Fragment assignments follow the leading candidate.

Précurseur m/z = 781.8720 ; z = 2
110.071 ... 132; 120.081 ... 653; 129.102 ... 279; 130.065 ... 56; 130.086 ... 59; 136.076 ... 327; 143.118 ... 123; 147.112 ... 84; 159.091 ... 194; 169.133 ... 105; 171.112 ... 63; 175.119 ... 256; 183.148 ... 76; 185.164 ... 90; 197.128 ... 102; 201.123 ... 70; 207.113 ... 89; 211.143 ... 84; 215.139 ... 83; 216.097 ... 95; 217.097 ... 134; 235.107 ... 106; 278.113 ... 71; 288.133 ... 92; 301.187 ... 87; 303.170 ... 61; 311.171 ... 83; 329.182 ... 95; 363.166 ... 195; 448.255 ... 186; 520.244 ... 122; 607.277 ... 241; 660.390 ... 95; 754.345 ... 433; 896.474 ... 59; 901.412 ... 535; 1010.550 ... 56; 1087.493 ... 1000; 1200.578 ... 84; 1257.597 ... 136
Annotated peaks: 175.119 is y1, 520.244 is y5, 607.277 is y6, 754.345 is y7, 901.412 is y8, 1087.493 is y9, 1200.578 is y10, 1257.597 is y11, 235.107 is b2, 363.166 is b4, 217.097 is b2-H2O, 288.133 is b3-H2O, 207.113 is a2, 143.118 is int GI-CO, 171.112 is int GI, 216.097 is int SAG, 329.182 is int SAGI, 120.081 is immonium F, 159.091 is immonium W
Peptide call: FSAGIWFFSGSNSR [firm]
Backbone bonds with an ion: 9 of 13
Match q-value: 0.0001
Taxon: Moorella thermoacetica
Precursor neutral mass: 1561.729 Da

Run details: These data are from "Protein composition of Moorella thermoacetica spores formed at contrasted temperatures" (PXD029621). The sample material stems from Moorella thermoacetica ATCC 39073. Sample conditions: strain: ATCC 39073; material: spores; treatment: sporulation at 55 °C; medium: meat liver agar; extract: total spore protein extract. Proteins were subjected to digestion with trypsin. Tandem mass spectra were obtained on Exactive Plus by means of HCD fragmentation.